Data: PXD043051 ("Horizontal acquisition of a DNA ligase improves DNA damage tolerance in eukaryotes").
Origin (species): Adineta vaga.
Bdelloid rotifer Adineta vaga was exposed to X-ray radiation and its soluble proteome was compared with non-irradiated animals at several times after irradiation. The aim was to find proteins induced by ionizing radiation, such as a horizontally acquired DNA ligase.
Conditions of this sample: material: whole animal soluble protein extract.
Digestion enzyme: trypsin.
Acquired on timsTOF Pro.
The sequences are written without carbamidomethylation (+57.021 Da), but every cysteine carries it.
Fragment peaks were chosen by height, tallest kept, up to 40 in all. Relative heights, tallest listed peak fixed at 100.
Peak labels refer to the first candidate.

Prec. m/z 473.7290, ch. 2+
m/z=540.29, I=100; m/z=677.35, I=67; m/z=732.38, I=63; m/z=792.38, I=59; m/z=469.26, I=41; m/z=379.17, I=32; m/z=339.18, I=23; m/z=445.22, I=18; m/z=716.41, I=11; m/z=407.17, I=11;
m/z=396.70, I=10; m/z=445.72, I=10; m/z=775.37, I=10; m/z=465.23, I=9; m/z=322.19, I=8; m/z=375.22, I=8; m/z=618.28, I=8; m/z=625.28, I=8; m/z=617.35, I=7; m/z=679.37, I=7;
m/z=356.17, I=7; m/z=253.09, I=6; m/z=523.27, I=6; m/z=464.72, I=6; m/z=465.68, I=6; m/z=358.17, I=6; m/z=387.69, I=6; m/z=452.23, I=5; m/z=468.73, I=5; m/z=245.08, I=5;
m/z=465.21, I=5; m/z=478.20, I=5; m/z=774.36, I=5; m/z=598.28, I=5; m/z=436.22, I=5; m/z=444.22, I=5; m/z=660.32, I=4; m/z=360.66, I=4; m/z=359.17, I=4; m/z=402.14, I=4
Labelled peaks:
y2	322.19
y3	469.26
y4	540.29
y5	677.35
y5²⁺	339.18
y6	792.38
y6²⁺	396.70
y7²⁺	445.22
b4	407.17
b5	478.20
b6	625.28
y3-NH3	452.23
y4-NH3	523.27
y5-NH3	660.32
y6-H2O	774.36
y6-H2O²⁺	387.69
y7-H2O²⁺	436.22
a4	379.17
precursor-H2O²⁺	464.72
precursor-NH3²⁺	465.21
DH internal	253.09
HAF internal	356.17
Suggested sequence: GPDHAFFR (confidence 0.99)
Chemical formula: C44H59N13O11; Precursor error: -2.4 ppm; Bond coverage: 6 of 7; Residues whose order the peaks leave open: F7-R8